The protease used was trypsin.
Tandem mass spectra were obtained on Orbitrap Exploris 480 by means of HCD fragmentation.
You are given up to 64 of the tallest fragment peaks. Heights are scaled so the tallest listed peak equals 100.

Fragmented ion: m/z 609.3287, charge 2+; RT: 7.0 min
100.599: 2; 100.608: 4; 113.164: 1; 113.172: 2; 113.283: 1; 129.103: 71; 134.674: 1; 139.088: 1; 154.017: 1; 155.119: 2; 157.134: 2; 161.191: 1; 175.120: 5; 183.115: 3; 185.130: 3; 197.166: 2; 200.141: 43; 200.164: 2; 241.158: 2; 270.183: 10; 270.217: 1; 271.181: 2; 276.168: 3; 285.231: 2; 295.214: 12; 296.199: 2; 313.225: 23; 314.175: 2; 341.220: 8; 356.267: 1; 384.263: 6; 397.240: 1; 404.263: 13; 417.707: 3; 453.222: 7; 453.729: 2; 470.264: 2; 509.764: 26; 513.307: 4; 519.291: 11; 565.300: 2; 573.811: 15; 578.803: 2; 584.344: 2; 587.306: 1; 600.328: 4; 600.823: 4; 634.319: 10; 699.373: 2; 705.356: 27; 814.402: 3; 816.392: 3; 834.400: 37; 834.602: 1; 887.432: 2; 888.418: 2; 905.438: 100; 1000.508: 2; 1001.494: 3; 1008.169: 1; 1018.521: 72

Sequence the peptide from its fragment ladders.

The 2+ precursor ion, m/z 609.3287, has neutral mass 1216.643 Da.

Starting from water plus a proton (19.018), the y series reads from the C-terminus:
y1 175.120: +156.102 = R
y2 276.168: +101.048 = T
y3 404.263: +128.095 = K
y4 519.291: +115.028 = D
y5 634.319: +115.028 = D
y6 705.356: +71.037 = A
y7 834.400: +129.044 = E
y8 905.438: +71.038 = A
y9 1018.521: +113.083 = L/I
Last y -> MH+ (whole peptide): 199.13 = tentatively A + K, order unknown

b series (read from the N-terminus; start 1.007, a proton):
b2 200.141: +199.134 = tentatively A + K, order unknown
b3 313.225: +113.084 = L/I
b4 384.263: +71.038 = A
b5 513.307: +129.044 = E
b6 584.344: +71.037 = A
b7 699.373: +115.029 = D
b8 814.402: +115.029 = D
The gap from the last b ion to the whole peptide (MH+, less water) is 385.24, which corresponds to a gap, left open

What the steps support is (199.134 Da)LAEADDKTR; they leave the rest open. L is written for L/I.

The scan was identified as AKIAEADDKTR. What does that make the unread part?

AK weighs 199.132, for the gap of 199.134.
Peptide mass: 1216.641 Da (calculated).

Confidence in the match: very high, 99%
Assignments: 175.120 is y1; 276.168 is y2; 404.263 is y3; 519.291 is y4; 634.319 is y5; 705.356 is y6; 834.400 is y7; 417.707 is y7^2+; 905.438 is y8; 453.222 is y8^2+; 1018.521 is y9; 509.764 is y9^2+; 573.811 is y10^2+; 200.141 is b2; 313.225 is b3; 384.263 is b4; 513.307 is b5; 584.344 is b6; 699.373 is b7; 814.402 is b8; 816.392 is y7-H2O; 887.432 is y8-H2O; 888.418 is y8-NH3; 1000.508 is y9-H2O; 1001.494 is y9-NH3; 565.300 is y10-NH3^2+; 183.115 is b2-NH3; 295.214 is b3-H2O; 296.199 is b3-NH3; 285.231 is a3; 356.267 is a4; 600.328 is p-H2O^2+; 600.823 is p-NH3^2+; 157.134 is int IA-CO; 185.130 is int IA; 314.175 is int IAE